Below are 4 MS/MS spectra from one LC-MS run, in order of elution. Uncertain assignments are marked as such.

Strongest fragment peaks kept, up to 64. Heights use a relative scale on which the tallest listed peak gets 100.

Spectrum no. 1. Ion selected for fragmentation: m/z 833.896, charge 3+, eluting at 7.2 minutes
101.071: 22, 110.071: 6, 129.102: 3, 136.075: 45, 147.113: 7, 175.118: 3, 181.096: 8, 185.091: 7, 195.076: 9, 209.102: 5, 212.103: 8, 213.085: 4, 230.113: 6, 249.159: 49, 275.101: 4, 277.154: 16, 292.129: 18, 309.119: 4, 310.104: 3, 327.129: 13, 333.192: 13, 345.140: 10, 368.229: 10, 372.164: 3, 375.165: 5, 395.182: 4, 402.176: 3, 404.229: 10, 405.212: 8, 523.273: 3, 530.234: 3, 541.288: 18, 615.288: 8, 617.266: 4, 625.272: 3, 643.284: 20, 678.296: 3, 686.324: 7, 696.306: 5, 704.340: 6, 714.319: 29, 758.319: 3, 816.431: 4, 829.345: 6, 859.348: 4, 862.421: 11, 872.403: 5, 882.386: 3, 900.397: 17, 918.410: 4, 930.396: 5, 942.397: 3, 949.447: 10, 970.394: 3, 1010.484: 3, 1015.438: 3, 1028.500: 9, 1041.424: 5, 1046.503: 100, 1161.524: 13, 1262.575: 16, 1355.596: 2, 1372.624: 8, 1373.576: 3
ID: unidentified

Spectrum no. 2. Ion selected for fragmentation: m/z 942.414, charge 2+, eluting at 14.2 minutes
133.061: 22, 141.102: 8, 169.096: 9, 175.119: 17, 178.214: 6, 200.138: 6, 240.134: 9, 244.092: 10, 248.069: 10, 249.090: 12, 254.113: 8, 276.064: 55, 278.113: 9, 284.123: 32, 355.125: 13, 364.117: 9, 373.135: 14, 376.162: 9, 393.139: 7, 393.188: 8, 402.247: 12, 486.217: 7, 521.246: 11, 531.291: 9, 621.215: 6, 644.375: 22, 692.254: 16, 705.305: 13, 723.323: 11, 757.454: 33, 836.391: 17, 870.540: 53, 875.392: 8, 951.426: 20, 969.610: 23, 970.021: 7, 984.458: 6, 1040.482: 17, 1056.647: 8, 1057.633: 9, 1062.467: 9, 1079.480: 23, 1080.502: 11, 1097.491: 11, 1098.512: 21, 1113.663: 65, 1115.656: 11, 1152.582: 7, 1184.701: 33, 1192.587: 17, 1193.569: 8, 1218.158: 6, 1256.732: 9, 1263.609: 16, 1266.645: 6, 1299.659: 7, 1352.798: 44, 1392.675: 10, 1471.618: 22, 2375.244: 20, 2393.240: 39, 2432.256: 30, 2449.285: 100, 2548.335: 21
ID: none found

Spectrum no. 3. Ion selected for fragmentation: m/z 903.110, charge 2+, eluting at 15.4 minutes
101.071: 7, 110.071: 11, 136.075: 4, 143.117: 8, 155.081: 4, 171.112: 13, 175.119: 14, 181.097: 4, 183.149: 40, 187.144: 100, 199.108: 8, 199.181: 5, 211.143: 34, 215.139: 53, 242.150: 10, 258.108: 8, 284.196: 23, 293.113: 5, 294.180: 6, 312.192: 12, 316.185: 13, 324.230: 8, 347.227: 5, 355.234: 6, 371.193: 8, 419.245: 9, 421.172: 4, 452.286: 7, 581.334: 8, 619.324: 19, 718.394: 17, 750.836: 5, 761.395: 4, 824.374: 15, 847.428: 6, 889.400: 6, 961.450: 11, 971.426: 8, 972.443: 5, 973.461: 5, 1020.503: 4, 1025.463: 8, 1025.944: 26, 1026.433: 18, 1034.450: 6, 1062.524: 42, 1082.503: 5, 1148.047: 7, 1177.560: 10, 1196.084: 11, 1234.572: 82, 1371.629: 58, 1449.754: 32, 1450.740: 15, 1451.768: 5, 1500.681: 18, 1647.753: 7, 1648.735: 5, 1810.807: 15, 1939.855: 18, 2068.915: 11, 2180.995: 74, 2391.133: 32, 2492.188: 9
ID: none found
Part of the spectrum fits: TLTPIIQEYFEHGDTNEVAEMLR/3 at m/z 902.77, with 175.119 [y1], 215.139 [b2], 316.185 [b3], 419.245 [y3], 619.324 [y5], 718.394 [y6], 1062.524 [y9], 1234.572 [y11], 1371.629 [y12], 1500.681 [y13], 1647.753 [y14], 1810.807 [y15], 1939.855 [y16], 2180.995 [y18], 2391.133 [y20], 2492.188 [y21]

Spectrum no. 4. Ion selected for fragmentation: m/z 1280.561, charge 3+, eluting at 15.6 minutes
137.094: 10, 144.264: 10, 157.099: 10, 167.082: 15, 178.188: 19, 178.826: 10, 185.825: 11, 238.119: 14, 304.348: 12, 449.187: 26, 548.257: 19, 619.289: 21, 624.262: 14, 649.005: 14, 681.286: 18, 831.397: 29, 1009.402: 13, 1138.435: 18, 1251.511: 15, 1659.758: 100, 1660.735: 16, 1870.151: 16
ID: unidentified

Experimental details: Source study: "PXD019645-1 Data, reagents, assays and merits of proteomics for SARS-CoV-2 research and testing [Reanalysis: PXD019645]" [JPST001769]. Protease for the digest: trypsin. Spectra were acquired on Orbitrap Fusion Lumos.